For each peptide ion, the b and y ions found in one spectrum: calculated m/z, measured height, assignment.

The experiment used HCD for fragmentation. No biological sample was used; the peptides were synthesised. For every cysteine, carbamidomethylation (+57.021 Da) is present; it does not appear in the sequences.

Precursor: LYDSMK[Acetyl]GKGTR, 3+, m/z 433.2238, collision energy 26
175.119	3	y1
276.167	1	y2
277.155	5	b2
333.188	7	y3
344.709	6	y6++
410.229	10	y7++
453.745	32	y8++
461.283	3	y4
511.258	100	y9++
511.752	36	b9++
518.305	19	y5
592.790	60	y10++
688.410	11	y6
819.451	3	y7
906.483	3	y8
1021.510	1	y9

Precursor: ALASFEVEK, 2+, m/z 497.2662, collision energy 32
147.113	27	y1
185.128	52	b2
256.166	5	b3
276.155	15	y2
375.224	23	y3
504.266	11	y4
651.335	19	y5
718.377	2	b7
738.367	42	y6
809.404	100	y7
922.488	5	y8

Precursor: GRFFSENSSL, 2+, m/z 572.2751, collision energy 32
132.102	58	y1
214.130	11	b2
219.134	70	y2
306.166	5	y3
361.198	8	b3
362.674	2	b6++
419.696	4	b7++
463.212	15	b8++
508.267	41	b4
595.299	33	b5
724.341	100	b6
783.352	2	y7
838.384	93	b7
925.416	57	b8
1012.448	36	b9

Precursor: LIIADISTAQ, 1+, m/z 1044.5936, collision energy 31
147.076	12	y1
218.114	11	y2
227.175	53	b2
319.161	5	y3
340.259	34	b3
406.193	7	y4
411.297	15	b4
519.277	5	y5
526.324	100	b5
639.408	17	b6
726.440	4	b7

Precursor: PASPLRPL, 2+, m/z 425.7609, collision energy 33
132.102	10	y1
169.097	47	b2
229.155	7	y2
256.129	19	b3
298.200	13	y5++
341.716	2	y6++
385.256	5	y3
498.340	12	y4
595.393	63	y5
622.367	2	b6
682.425	100	y6
753.462	82	y7

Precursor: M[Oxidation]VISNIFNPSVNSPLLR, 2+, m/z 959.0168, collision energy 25
175.119	6	y1
247.111	17	b2
288.203	3	y2
360.195	35	b3
447.227	6	b4
498.340	12	y4
561.270	11	b5
585.372	10	y5
674.354	43	b6
699.415	19	y6
779.423	2	y14++
798.483	5	y7
821.423	13	b7
835.965	7	y15++
885.515	6	y8
935.466	23	b8
982.568	100	y9
1096.611	37	y10
1218.619	3	b11
1243.679	58	y11
1332.662	2	b12
1356.763	8	y12
1419.694	2	b13
1470.806	7	y13
1557.838	14	y14
1670.922	3	y15

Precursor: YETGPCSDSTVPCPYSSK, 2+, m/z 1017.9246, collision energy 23
234.145	3	y2
293.113	3	b2
321.177	8	y3
394.161	2	b3
451.182	2	b4
581.293	14	y5
708.266	2	b6
741.324	2	y6
792.837	10	y14++
795.298	2	b7
821.348	14	y15++
838.376	100	y7
871.872	37	y16++
910.325	5	b8
936.393	2	y17++
937.445	9	y8
997.357	2	b9
1038.492	3	y9
1098.404	3	b10
1125.525	5	y10
1197.473	33	b11
1240.551	4	y11
1327.583	3	y12
1454.556	4	b13
1584.667	2	y14
1714.672	2	b15

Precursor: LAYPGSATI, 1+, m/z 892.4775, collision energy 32
185.128	6	b2
233.150	6	y2
348.192	3	b3
445.245	1	b4
545.293	100	y6
589.298	2	b6
660.335	2	b7
708.356	16	y7

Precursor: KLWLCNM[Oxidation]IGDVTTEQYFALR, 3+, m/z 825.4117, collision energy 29
175.119	27	y1
242.186	23	b2
288.203	14	y2
359.240	23	y3
428.266	18	b3
481.733	27	b7++
506.309	36	y4
538.275	14	b8++
564.788	9	y9++
624.299	18	b10++
669.372	45	y5
673.833	9	b11++
724.357	23	b12++
797.430	100	y6
815.423	23	b6
926.473	45	y7
962.459	27	b7
984.963	9	b16++
1027.521	64	y8
1058.498	9	b17++
1075.543	23	b8
1094.016	9	b18++
1117.024	9	y18++
1128.568	82	y9
1247.591	36	b10
1342.664	9	y11
1399.685	23	y12

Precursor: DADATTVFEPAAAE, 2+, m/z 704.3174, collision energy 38
148.060	100	y1
187.071	46	b2
219.098	48	y2
290.135	6	y3
302.098	58	b3
361.172	3	y4
373.135	21	b4
458.225	40	y5
474.183	8	b5
575.231	2	b6
674.299	3	b7
821.368	4	b8
950.410	3	b9

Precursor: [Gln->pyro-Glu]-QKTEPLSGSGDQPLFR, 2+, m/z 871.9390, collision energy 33
175.119	36	y1
240.134	48	b2
322.187	12	y2
341.182	29	b3
435.271	3	y3
470.225	47	b4
532.324	41	y4
567.277	7	b5
637.330	22	y12++
660.383	82	y5
680.361	12	b6
767.393	7	b7
775.410	5	y6
832.431	20	y7
911.447	4	b9
919.463	16	y8
976.485	61	y9
1063.517	91	y10
1083.495	8	b11
1176.601	22	y11
1273.654	100	y12
1402.696	5	y13